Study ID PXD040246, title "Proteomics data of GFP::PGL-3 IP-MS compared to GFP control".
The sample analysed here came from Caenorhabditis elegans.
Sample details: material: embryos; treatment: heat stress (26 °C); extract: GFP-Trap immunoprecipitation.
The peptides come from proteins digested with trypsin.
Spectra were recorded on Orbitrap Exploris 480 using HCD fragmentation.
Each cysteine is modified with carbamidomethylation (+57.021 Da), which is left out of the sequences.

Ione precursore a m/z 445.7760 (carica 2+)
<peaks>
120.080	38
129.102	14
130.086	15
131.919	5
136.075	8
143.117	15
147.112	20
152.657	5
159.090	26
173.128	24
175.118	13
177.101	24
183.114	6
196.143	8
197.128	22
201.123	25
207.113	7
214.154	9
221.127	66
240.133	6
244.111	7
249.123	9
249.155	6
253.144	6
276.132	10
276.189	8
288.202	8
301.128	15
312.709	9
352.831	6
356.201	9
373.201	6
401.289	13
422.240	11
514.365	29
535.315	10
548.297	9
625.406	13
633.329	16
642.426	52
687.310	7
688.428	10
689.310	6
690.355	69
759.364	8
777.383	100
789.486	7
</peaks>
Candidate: TFQILLR, probability 99%
Molecular formula: C42H71N11O10
Calculated mass: 889.5385 Da
Precursor mass error: -1.2 ppm
Backbone bonds with an ion: 6 of 6
Source protein: Protein zer-1 homolog (gadr-6, Q9XTS0)
Neutral mass: 889.537 Da
Order not shown by the fragments: none
Ions assigned: 175.118 y1 +R; 288.202 y2 +L; 401.289 y3 +L; 514.365 y4 +I; 642.426 y5 +Q; 789.486 y6 +F; 249.123 b2 +TF; 625.406 y5-17; 221.127 a2; 120.080 F immonium